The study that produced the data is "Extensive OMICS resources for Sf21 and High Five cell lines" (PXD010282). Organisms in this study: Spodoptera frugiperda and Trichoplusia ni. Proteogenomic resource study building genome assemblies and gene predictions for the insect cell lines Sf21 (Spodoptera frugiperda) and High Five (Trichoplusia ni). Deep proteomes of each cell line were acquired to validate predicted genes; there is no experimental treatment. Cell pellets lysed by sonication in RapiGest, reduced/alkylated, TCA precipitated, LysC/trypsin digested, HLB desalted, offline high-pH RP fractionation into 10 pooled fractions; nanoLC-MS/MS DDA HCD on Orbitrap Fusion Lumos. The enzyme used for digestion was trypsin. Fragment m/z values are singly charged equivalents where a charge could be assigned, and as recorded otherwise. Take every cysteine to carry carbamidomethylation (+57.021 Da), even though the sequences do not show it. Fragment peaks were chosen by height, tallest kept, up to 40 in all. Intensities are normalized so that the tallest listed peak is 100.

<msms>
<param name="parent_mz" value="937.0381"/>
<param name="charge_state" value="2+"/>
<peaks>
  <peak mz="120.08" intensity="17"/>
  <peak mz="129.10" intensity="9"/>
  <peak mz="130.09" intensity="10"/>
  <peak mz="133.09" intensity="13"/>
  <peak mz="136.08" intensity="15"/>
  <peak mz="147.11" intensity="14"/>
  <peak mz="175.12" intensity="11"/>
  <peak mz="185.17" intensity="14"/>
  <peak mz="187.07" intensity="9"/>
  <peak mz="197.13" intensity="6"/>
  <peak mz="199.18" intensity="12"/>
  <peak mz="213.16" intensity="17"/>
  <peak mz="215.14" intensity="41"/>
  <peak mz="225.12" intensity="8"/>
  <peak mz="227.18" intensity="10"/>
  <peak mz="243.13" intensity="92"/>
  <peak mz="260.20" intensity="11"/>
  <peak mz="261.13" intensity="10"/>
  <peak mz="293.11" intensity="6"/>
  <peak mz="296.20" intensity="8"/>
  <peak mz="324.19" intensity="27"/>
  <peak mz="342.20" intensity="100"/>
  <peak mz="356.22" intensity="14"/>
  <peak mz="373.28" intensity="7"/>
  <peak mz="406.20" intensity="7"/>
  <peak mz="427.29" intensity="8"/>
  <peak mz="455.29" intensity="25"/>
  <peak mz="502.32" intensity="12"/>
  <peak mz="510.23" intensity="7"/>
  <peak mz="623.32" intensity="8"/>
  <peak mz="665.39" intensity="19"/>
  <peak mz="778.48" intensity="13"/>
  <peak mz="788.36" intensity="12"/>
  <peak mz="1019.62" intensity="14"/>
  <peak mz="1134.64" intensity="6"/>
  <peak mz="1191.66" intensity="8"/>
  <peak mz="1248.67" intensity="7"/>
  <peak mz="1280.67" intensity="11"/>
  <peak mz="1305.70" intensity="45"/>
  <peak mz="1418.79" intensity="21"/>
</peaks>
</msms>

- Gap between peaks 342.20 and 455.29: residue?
  Taking the difference yields 113.09, in agreement with leucine or isoleucine (L/I), residue mass 113.08.

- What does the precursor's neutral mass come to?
  A neutral mass of 1872.062 Da follows from (m/z − 1.00728) × 2.

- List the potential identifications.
  EIVILGGGDGALLYELLK
ID confidence: high
Runners-up: none in contention

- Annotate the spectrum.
  y1-18 = 129.10, y1-17 = 130.09, immonium Y = 136.08, y1 = 147.11, internal-IV-28 = 185.17, internal-IL-28 = 199.18, internal-IV = 213.16, a2 = 215.14, b2-18 = 225.12, internal-IL = 227.18, b2 = 243.13, y2 = 260.20, internal-YE = 293.11, b3-18 = 324.19, b3 = 342.20, internal-ELL = 356.22, y3 = 373.28, internal-LYE = 406.20, a4 = 427.29, b4 = 455.29, y4 = 502.32, y5 = 665.39, y6 = 778.48, y9 = 1019.62, y10 = 1134.64, y11 = 1191.66, y12 = 1248.67, y13 = 1305.70, y14 = 1418.79

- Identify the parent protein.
  Spermine synthase isoform X1 (LOC118281842, A0A9R0ETE9, Spodoptera frugiperda), residues 197 to 214 (other genes whose proteins hold it: 1).